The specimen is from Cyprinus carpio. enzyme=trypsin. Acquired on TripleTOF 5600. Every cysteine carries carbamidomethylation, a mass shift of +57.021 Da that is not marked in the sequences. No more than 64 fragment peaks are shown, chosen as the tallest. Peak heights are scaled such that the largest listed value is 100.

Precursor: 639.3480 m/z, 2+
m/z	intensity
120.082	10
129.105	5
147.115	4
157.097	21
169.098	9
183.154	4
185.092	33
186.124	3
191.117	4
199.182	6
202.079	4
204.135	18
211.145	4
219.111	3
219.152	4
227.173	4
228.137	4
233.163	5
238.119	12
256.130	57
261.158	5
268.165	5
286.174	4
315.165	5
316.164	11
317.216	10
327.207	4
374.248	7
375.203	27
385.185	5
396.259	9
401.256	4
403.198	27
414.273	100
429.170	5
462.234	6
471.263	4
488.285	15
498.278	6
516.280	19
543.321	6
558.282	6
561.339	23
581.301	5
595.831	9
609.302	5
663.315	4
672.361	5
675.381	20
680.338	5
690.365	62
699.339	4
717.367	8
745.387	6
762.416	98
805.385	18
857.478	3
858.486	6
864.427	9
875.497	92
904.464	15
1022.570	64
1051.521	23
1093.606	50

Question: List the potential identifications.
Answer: {"SPAFLSNFPLGK": "firm, 99%"}

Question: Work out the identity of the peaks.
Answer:
- 120.082: immonium F
- 147.115: y1
- 157.097: a2
- 169.098: int(PA)
- 185.092: b2
- 186.124: y2-H2O
- 204.135: y2
- 211.145: int(PL)
- 228.137: a3
- 233.163: int(FL-CO)
- 238.119: b3-H2O
- 256.130: b3
- 261.158: int(FL)
- 268.165: int(PLG)
- 315.165: int(LSN)
- 316.164: int(PAF)
- 317.216: y3
- 375.203: a4
- 385.185: b4-H2O
- 396.259: y4-H2O
- 403.198: b4
- 414.273: y4
- 462.234: int(FLSN)
- 488.285: a5
- 498.278: b5-H2O
- 516.280: b5
- 561.339: y5
- 595.831: y11^2
- 675.381: y6
- 699.339: b7-H2O
- 717.367: b7
- 745.387: y7-NH3
- 762.416: y7
- 857.478: y8-H2O
- 858.486: y8-NH3
- 864.427: b8
- 875.497: y8
- 1022.570: y9
- 1093.606: y10

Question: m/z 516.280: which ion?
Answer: m/z 516.280 is labelled b5, which refers to the first 5 residues (SPAFL), charge 1+.

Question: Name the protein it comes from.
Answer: Elongation factor 1-gamma-like (eef1g, A0A8C1GPQ3), residues 59 to 70 (other genes whose proteins hold it: 8).